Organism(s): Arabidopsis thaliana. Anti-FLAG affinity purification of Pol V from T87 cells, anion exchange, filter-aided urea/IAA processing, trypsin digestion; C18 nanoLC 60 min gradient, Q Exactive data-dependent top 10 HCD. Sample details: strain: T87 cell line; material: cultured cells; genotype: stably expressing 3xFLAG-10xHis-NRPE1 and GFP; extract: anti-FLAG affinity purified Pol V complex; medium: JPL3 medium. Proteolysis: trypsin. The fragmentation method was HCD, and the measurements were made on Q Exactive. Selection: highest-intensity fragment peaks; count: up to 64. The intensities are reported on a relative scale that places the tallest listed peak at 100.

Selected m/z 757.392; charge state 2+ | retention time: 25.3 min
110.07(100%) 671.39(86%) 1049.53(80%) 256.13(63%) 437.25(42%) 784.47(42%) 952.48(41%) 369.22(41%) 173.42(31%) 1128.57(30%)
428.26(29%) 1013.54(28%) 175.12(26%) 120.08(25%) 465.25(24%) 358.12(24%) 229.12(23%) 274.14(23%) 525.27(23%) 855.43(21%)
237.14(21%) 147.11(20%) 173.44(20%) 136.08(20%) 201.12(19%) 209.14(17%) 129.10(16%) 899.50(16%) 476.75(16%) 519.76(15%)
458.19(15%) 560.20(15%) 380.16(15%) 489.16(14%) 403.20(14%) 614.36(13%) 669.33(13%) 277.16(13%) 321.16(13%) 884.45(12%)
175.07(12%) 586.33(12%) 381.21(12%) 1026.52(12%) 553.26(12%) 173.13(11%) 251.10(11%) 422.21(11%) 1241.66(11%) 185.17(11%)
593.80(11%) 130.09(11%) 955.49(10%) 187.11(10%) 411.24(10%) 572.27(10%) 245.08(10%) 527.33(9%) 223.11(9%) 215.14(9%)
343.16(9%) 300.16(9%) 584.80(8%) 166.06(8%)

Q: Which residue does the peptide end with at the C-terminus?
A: It is lysine (K).

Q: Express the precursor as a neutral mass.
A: The value is 1512.769 Da, the product of (m/z − 1.00728) and 2.

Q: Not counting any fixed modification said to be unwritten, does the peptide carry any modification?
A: Nope.

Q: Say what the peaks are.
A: 147.11 -> y1 +K, 381.21 -> y3 +SF, 855.43 -> y7, 952.48 -> y8 +P, 476.75 -> y8²⁺, 1049.53 -> y9 +P, 525.27 -> y9²⁺, 593.80 -> y10²⁺ +H, 229.12 -> b2 +ID, 465.25 -> b4 +VH, 129.10 -> y1-H2O, 130.09 -> y1-NH3, 277.16 -> y2-NH3, 584.80 -> y10-H2O²⁺, 201.12 -> a2, 437.25 -> a4, 572.27 -> int(PPTFE), 669.33 -> int(PPPTFE), 110.07 -> immonium H, 120.08 -> immonium F

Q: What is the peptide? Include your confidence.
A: IDVHPPPTFESFK (secure, 99%)

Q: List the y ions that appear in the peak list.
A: y1, y3, y7, y8, y9 and y10.

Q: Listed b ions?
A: b2 and b4.

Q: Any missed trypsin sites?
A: No missed cleavages.

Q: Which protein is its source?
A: F18O14.25 (Q9LN45), residues 157 to 169 (shared; other genes: 3).